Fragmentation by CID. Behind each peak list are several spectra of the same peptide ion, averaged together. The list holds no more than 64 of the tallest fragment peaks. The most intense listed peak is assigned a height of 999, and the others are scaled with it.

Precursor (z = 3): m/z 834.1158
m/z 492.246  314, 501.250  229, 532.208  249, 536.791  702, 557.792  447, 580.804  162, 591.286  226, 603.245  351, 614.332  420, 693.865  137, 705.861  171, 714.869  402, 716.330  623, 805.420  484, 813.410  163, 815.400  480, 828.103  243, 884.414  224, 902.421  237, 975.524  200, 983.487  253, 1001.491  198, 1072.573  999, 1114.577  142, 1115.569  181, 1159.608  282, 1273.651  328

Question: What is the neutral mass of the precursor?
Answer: 2499.326 Da, i.e. (m/z − 1.00728) × 3.

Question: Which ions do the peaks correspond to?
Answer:
| m/z | ion |
|---|---|
| 591.29 | y5+ |
| 805.42 | y7+ +TL |
| 975.52 | y9+ +GI |
| 1072.57 | y10+ +P |
| 536.79 | y10++ |
| 1159.61 | y11+ +S |
| 1273.65 | y12+ +N |
| 693.87 | y13++ +L |
| 532.21 | b5+ |
| 603.25 | b6+ +A |
| 716.33 | b7+ +I |
| 815.40 | b8+ +V |
| 902.42 | b9+ +S |
| 1001.49 | b10+ +V |
| 1114.58 | b11+ +L |
| 884.41 | b9-H2O+ |
| 983.49 | b10-H2O+ |
| 828.10 | precursor-H2O+++ |
| 1115.57 | b11+ 13C |

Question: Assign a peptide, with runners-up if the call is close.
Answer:
1) AC[Carbamidomethyl]ATQAIVSVLLNSPGITLSDELK [99%]

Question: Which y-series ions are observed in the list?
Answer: y5, y7, y9, y10, y11, y12 and y13.